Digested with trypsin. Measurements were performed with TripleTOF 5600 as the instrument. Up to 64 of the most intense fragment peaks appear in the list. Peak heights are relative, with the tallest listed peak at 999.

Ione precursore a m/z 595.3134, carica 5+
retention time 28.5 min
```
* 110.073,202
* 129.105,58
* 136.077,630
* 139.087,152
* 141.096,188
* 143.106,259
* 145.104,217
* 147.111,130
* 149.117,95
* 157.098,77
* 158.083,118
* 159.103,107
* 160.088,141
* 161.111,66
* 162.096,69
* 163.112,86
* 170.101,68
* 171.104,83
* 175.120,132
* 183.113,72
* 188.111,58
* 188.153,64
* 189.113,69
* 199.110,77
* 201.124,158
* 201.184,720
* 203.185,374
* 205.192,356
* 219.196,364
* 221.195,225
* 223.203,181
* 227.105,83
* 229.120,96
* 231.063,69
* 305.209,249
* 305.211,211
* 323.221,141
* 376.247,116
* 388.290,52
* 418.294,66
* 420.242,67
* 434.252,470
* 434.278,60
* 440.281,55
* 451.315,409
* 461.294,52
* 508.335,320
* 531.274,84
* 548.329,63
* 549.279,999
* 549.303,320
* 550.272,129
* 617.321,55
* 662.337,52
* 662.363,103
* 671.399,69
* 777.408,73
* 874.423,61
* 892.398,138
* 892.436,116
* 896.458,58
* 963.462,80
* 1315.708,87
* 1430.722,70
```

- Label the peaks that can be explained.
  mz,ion
451.32,y1+
508.34,y2+
671.40,y3+
1315.71,y8+
1430.72,y9+
434.25,b1+
549.28,b2+
662.36,b3+
777.41,b4+
892.44,b5+
963.46,b6+
531.27,b2-H2O+
874.42,b5-H2O+
136.08,immonium Y
305.21,tag ion

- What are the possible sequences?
  [iTRAQ8plex]-EDLDDAFK[iTRAQ8plex]DDRFPEYGK[iTRAQ8plex]
P(correct): 0.99
Alternative assignments: none

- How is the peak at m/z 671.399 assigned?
  m/z 671.399 is identified as y3+, representing the last 3 residues (YGK), charge 1+.